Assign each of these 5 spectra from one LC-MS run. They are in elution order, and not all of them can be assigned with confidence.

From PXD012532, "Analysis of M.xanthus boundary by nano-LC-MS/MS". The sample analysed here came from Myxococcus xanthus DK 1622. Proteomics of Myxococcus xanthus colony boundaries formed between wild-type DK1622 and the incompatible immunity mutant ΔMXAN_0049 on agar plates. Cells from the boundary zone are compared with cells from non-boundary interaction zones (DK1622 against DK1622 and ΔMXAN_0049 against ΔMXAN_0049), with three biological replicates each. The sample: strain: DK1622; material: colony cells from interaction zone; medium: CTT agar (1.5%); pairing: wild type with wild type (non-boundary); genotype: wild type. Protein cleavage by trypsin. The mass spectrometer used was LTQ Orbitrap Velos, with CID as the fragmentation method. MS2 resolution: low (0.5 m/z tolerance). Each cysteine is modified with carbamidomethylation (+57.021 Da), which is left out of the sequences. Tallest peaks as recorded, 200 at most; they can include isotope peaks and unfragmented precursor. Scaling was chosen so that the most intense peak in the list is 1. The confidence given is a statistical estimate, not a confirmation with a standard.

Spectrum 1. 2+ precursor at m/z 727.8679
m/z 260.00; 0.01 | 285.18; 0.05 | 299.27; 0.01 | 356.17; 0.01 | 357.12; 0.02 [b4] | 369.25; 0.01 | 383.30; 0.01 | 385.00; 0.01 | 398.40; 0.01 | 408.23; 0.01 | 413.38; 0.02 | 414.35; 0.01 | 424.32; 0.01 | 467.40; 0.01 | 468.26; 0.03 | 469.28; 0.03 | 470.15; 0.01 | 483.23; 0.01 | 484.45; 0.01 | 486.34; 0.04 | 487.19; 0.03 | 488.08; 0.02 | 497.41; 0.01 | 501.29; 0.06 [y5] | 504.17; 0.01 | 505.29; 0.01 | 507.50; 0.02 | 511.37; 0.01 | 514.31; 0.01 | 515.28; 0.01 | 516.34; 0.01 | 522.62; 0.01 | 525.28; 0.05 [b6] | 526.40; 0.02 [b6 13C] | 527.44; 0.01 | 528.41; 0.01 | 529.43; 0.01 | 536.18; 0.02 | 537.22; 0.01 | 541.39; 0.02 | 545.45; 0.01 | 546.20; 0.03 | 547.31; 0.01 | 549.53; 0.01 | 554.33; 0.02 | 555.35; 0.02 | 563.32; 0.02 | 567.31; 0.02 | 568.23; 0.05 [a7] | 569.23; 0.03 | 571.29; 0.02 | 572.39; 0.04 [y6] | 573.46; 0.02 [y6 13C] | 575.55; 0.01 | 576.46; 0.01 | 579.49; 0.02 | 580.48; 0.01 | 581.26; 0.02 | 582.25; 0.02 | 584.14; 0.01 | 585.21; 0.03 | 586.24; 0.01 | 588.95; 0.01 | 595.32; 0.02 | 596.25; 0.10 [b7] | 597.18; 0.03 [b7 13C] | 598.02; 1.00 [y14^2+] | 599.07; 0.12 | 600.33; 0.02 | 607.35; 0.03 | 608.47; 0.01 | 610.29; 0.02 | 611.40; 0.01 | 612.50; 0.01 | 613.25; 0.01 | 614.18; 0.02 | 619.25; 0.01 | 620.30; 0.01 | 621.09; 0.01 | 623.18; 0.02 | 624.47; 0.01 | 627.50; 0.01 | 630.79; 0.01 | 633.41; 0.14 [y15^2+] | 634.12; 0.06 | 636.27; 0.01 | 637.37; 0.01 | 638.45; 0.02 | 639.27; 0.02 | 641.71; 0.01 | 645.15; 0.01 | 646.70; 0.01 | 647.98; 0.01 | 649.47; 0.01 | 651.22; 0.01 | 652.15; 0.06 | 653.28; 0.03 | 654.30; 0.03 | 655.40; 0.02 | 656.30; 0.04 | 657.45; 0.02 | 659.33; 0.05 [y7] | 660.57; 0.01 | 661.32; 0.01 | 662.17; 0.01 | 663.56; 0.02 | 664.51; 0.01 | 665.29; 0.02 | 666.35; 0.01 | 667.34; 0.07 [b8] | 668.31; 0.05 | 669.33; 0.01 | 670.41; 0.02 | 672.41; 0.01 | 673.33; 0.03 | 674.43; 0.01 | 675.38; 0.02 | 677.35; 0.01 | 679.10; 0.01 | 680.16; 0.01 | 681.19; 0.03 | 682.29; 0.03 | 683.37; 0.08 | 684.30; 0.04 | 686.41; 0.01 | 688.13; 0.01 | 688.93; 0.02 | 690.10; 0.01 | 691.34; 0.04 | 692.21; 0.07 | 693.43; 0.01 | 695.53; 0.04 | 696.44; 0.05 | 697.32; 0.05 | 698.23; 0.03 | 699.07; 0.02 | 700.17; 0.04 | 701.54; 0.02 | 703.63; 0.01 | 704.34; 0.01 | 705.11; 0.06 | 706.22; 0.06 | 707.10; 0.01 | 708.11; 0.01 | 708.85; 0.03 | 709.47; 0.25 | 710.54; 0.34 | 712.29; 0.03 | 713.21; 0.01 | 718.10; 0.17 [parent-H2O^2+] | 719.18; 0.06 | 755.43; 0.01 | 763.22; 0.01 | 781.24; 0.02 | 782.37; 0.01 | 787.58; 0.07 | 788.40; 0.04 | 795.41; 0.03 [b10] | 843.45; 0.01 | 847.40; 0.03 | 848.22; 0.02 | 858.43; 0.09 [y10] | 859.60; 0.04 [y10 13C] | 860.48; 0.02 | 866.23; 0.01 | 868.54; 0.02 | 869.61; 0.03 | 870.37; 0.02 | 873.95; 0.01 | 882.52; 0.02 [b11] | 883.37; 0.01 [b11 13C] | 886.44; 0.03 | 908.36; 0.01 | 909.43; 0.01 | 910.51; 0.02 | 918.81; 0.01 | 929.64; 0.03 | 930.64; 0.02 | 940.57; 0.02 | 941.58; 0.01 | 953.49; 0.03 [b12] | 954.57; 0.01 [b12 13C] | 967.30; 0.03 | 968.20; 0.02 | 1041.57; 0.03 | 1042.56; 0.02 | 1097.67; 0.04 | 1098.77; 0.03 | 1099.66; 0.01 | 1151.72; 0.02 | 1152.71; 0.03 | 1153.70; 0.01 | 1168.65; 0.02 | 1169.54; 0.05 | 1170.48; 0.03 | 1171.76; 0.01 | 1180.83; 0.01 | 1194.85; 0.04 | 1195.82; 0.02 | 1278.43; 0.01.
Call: GMAPPAAAGASAPEGAK picked at isotope +1 [0.99]
Elemental formula: C61H100N18O21S; Calculated mass: 1452.7031 Da; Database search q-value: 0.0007; Protein match: Peptidyl-prolyl cis-trans isomerase (HNV28_25750, A0A7Y4IM66)

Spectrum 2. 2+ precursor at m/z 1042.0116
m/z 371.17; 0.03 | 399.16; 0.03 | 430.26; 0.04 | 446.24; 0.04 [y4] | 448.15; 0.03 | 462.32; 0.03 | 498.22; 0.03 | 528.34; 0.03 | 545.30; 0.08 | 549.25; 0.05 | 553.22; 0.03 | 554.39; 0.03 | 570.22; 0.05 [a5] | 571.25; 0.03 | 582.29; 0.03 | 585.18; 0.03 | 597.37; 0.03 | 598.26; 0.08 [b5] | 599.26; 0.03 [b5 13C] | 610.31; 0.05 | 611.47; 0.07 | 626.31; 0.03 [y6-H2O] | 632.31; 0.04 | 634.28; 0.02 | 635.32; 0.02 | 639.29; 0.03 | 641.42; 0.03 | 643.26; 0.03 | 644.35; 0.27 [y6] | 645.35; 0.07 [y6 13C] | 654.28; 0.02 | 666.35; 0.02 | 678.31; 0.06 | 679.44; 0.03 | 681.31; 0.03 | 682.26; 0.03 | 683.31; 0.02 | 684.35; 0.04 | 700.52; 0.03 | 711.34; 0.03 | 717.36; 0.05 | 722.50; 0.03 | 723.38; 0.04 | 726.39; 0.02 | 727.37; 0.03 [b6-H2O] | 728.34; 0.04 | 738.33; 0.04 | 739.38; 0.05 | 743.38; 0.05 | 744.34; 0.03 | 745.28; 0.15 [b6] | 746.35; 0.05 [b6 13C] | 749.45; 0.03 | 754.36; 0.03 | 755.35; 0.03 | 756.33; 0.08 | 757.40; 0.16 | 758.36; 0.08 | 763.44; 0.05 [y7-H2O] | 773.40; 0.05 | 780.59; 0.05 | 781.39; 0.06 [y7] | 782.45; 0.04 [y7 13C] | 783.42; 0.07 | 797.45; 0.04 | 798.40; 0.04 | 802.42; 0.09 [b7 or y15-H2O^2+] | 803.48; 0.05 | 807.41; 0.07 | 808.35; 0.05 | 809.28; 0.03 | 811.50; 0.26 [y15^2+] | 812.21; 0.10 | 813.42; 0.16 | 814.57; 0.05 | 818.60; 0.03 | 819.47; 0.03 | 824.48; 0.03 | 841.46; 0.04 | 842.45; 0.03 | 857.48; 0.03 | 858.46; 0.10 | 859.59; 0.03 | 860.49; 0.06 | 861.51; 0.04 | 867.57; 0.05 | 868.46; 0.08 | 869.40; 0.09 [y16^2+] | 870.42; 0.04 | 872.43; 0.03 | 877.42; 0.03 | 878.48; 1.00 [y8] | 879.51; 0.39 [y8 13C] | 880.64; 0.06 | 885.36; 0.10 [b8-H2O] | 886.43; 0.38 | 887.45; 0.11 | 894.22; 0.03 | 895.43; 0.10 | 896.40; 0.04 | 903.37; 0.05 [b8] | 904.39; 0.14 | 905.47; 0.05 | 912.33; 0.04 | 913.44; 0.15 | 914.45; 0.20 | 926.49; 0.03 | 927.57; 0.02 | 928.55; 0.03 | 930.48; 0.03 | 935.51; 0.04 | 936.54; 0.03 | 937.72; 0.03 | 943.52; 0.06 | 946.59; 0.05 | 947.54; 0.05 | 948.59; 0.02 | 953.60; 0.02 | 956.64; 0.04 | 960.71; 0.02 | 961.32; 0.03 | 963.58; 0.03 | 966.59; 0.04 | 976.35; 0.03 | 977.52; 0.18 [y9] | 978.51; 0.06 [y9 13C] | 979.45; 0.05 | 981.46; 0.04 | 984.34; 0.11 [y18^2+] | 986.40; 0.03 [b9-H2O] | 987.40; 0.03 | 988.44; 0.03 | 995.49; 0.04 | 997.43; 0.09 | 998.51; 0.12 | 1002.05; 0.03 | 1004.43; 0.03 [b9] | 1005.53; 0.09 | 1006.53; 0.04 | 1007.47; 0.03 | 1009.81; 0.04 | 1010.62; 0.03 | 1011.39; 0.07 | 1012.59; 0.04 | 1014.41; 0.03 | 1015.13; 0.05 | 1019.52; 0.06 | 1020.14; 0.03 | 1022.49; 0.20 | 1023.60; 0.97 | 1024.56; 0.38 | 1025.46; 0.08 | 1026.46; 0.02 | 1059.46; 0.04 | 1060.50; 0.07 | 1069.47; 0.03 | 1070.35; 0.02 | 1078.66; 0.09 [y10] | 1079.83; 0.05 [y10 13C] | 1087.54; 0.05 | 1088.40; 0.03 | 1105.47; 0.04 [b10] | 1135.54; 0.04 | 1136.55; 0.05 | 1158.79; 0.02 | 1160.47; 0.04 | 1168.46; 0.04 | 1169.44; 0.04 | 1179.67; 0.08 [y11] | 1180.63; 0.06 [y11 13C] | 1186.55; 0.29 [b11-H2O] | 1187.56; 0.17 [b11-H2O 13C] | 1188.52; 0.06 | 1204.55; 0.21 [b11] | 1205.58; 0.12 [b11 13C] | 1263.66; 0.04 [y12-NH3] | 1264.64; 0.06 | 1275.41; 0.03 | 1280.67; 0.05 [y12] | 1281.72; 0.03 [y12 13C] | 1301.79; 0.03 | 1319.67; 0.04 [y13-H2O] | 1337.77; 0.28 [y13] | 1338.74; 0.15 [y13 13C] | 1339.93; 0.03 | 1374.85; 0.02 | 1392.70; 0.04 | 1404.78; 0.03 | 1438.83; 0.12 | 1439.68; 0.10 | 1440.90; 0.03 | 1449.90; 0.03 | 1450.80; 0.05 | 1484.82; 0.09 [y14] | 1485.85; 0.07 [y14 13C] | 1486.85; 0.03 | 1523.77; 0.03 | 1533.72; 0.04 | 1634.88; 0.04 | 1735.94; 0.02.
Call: DVMDHFGTTTVPHPTGTIR picked at isotope +1 [0.99]
Elemental formula: C90H140N26O29S; Calculated mass: 2081.0000 Da; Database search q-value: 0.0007; Protein match: PrkA AAA domain-containing protein (MXAN_4046, Q1D548)

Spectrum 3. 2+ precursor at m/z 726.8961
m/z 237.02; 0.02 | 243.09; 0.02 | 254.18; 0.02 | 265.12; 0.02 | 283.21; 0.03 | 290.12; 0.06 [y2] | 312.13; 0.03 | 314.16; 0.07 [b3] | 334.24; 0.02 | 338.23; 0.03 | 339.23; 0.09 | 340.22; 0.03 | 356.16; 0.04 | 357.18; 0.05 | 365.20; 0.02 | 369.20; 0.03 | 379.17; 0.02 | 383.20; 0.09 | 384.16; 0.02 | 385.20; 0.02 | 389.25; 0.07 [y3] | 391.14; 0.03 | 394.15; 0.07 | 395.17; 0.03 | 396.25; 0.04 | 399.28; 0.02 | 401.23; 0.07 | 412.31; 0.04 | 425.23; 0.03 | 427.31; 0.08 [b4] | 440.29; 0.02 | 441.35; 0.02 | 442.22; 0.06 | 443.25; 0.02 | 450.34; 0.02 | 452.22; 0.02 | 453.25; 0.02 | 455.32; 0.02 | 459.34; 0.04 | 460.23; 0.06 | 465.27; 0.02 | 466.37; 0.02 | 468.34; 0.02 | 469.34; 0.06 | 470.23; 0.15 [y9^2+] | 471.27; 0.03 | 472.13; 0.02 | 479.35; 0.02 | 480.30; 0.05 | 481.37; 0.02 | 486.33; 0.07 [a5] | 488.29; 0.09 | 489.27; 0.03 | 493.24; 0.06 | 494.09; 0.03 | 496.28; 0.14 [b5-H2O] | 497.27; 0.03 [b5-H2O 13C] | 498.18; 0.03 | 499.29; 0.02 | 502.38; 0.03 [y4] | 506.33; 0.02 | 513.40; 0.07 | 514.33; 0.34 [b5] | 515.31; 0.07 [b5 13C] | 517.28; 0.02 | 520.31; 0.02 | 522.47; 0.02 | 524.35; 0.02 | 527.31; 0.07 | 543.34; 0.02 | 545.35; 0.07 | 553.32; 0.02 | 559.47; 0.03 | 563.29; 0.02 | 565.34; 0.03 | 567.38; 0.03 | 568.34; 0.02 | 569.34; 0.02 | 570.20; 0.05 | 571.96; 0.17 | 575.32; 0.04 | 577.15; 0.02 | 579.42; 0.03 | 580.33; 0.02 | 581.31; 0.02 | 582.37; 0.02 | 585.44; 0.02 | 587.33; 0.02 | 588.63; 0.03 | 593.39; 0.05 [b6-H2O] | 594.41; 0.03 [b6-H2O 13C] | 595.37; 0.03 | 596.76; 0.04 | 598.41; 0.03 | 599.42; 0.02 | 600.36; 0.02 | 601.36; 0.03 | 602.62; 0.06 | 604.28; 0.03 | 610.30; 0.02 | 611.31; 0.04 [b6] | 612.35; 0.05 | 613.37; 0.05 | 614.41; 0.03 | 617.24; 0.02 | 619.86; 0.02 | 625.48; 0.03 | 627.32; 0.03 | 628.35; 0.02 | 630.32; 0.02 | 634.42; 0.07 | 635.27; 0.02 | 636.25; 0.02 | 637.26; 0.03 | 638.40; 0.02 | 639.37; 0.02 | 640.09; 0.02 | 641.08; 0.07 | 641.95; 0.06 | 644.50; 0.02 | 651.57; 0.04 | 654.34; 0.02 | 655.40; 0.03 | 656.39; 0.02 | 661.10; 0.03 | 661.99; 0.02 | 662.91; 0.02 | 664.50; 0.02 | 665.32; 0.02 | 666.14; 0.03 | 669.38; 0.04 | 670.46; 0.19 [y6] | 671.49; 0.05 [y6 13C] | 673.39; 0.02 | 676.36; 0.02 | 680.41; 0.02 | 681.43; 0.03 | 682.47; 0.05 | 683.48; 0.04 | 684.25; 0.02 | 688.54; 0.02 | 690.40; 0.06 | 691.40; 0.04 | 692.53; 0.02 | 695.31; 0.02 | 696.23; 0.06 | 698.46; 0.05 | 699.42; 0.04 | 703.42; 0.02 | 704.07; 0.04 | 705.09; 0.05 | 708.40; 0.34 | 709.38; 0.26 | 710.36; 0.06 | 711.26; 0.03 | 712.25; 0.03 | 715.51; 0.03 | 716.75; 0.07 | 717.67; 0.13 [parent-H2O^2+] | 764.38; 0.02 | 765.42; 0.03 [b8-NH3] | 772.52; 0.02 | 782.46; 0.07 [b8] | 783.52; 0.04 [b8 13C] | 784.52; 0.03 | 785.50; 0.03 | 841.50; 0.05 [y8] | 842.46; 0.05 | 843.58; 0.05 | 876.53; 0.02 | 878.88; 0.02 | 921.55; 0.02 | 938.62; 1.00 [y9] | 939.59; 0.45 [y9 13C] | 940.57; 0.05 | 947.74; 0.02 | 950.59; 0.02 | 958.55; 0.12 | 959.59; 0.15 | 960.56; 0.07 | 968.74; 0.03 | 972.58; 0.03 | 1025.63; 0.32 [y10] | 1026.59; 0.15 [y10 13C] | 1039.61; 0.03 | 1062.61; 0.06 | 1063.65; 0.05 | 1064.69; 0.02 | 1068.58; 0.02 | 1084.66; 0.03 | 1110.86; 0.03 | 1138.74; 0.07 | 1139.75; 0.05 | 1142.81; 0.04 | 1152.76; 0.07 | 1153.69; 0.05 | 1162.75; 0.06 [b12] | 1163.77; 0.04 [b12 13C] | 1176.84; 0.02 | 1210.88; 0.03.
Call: ALELSPGNPALVDR picked at isotope +1 [0.98]
Elemental formula: C63H106N18O21; Calculated mass: 1450.7780 Da; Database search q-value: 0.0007; Protein match: Tetratricopeptide repeat protein (MXAN_3438, Q1D6T8)

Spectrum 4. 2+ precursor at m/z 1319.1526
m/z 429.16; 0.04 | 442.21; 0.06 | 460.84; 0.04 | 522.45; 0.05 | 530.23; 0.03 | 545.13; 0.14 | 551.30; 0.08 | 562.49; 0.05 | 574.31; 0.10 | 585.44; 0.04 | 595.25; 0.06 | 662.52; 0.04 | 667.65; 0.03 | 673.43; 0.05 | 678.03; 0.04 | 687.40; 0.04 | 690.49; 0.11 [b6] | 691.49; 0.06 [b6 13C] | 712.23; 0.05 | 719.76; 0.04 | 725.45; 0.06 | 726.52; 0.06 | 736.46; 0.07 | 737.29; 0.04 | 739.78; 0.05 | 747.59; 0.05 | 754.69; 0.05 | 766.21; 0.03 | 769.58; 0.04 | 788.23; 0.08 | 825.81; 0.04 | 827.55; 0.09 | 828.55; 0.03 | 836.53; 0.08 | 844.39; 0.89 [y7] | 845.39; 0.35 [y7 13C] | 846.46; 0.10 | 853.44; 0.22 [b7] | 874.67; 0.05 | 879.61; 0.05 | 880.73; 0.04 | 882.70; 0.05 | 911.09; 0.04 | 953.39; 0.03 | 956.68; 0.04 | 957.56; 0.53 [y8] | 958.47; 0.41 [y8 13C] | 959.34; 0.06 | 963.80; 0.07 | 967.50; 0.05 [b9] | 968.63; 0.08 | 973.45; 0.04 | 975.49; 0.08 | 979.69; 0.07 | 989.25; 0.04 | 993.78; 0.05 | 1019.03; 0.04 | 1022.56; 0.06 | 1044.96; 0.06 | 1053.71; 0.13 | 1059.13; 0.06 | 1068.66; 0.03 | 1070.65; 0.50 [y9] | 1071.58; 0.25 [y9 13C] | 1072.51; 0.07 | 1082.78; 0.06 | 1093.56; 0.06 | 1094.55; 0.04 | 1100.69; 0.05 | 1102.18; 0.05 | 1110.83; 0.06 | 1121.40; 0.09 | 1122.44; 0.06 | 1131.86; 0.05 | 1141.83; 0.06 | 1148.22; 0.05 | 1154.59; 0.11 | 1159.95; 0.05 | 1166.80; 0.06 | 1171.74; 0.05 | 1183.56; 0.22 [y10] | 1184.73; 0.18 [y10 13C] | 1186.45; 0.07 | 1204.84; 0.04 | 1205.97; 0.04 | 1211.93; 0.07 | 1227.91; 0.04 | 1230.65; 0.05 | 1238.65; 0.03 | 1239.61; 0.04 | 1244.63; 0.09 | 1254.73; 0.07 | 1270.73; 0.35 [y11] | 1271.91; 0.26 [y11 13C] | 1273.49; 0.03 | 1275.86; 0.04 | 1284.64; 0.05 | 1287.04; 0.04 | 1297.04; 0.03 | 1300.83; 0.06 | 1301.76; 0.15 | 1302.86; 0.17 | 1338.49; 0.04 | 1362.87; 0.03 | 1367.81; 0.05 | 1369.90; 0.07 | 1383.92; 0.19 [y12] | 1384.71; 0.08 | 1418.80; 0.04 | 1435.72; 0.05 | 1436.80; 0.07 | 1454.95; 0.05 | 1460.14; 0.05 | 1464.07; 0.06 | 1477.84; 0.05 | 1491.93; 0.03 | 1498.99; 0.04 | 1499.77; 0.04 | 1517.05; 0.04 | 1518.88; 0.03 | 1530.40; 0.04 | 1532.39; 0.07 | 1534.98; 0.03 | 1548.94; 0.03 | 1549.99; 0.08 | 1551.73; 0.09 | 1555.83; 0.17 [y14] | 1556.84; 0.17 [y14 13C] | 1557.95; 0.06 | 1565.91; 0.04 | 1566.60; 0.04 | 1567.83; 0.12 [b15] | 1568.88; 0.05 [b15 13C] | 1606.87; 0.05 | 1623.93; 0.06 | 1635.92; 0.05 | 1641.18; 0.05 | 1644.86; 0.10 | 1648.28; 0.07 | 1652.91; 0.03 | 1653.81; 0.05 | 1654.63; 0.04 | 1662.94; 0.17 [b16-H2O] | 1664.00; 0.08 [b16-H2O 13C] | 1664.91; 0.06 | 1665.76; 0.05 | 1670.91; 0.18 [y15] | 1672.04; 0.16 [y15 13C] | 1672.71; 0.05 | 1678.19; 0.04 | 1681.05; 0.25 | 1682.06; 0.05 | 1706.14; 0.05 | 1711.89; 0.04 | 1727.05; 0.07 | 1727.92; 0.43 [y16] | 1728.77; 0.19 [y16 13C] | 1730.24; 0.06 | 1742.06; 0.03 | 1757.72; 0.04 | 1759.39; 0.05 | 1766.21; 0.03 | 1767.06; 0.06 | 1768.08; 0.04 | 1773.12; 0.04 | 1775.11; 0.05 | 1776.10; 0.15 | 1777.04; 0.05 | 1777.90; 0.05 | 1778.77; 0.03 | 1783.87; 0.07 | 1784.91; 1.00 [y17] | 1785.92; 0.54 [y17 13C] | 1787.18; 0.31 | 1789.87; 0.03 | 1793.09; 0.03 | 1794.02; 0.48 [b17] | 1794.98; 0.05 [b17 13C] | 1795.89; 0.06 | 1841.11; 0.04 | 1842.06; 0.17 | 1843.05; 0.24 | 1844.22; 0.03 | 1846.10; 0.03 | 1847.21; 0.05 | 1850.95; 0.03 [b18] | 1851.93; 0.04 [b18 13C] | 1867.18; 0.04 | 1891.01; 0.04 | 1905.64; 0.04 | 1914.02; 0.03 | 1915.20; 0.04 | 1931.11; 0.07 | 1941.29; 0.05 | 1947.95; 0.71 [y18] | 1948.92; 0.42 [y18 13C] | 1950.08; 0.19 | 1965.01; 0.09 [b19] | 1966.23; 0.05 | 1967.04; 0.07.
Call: YDVQALYGGN(deam)GDLSLLLGNQWSPR [0.95]
Elemental formula: C118H177N31O38; Calculated mass: 2636.2871 Da; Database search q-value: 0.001

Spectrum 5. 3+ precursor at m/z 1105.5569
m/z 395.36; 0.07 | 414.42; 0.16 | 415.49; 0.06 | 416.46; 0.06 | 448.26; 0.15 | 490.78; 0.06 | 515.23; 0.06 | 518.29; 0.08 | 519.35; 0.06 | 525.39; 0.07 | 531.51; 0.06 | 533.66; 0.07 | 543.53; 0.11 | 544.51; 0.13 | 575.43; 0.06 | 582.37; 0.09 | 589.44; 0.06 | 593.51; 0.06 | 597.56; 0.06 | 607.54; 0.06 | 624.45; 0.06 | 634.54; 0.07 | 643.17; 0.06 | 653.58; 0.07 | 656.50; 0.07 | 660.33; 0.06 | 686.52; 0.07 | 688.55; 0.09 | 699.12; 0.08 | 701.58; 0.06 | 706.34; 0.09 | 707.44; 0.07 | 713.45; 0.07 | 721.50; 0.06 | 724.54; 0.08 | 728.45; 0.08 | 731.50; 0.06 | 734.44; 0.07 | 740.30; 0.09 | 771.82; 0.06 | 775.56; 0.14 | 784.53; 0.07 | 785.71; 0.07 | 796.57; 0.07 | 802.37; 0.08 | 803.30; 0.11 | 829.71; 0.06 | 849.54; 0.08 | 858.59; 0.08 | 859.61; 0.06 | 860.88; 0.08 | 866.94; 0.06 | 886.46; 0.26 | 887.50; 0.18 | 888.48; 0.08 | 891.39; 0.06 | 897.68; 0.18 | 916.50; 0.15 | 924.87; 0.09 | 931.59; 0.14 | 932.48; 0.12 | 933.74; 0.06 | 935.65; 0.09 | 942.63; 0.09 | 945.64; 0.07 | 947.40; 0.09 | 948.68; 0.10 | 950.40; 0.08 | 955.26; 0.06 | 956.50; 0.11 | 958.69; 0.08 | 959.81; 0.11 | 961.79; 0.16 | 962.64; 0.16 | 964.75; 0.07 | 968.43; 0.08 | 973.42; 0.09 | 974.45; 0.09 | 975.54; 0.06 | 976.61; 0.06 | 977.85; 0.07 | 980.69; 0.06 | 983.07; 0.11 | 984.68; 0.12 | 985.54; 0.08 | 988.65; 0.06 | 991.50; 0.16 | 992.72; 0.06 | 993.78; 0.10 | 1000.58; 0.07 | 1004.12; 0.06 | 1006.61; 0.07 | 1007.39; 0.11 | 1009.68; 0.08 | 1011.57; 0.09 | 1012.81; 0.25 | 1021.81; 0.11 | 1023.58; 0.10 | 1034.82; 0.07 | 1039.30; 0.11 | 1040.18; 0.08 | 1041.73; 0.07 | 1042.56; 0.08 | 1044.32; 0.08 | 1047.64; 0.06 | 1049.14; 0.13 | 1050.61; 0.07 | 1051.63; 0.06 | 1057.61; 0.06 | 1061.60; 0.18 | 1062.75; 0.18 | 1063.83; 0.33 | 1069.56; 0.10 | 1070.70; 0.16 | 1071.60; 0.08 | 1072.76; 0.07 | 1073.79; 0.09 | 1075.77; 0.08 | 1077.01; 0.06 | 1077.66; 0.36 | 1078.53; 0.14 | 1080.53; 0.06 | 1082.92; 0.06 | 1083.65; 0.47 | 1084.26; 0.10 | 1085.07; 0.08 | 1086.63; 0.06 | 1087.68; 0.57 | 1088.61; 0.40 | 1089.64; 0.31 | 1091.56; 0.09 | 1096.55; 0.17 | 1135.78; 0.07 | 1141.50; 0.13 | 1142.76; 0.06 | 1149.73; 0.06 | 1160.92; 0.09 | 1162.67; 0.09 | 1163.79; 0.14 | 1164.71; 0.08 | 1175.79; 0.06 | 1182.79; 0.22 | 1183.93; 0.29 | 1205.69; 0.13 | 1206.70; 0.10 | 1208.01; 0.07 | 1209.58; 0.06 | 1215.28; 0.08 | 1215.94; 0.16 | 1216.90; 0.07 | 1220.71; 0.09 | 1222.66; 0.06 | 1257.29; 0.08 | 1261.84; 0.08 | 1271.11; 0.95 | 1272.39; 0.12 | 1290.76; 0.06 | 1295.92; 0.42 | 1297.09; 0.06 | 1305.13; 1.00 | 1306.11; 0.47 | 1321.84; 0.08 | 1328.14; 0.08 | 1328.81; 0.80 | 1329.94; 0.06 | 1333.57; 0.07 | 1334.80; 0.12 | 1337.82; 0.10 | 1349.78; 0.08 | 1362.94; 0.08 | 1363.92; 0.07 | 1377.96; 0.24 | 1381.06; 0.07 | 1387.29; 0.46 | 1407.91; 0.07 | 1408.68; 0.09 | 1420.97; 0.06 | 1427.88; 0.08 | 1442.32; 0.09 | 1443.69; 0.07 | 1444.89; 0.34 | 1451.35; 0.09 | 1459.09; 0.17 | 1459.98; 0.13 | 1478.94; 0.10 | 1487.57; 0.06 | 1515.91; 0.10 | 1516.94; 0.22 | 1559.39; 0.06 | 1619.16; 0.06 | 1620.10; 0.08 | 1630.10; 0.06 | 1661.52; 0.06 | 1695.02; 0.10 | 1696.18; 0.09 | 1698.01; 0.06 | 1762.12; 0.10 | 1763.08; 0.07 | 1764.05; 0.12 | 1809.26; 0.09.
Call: unidentified